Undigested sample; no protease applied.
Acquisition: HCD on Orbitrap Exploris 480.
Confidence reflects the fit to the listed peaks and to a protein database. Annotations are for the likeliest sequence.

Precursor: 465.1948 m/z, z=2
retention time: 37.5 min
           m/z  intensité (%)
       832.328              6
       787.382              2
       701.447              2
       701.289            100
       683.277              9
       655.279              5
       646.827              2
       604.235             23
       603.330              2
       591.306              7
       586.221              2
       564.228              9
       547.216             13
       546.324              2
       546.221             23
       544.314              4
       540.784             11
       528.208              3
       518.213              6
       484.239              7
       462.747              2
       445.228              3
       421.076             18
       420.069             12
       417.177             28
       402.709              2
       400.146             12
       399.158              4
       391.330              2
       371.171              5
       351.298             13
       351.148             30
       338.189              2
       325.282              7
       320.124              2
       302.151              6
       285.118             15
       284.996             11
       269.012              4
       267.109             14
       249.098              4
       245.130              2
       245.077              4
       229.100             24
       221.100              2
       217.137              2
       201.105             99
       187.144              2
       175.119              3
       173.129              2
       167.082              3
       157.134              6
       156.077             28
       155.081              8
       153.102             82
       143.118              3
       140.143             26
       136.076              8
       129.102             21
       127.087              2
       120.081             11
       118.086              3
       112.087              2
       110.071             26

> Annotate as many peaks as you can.
156.077	y1 +H
285.118	y2 +E
400.146	y3 +D
547.216	y4 +F
604.235	y5 +G
701.289	y6 +P
351.148	y6(2+)
832.328	y7 +M
229.100	b2 +PM
267.109	y2-H2O
586.221	y5-H2O
683.277	y6-H2O
201.105	a2
127.087	internal PG-CO
155.081	internal PG
245.077	internal DE
302.151	internal PGF
320.124	internal GFD
417.177	internal PGFD
546.221	internal PGFDE
110.071	imm. H
120.081	imm. F

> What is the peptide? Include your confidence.
PMPGFDEH (99%)

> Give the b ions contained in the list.
b2.

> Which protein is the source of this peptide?
Serine hydroxymethyltransferase, mitochondrial (SHMT2, P34897, Homo sapiens), residues 497 to 504.

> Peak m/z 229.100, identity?
What appears at m/z 229.100 is b2, namely the first 2 residues (PM), charge 1+.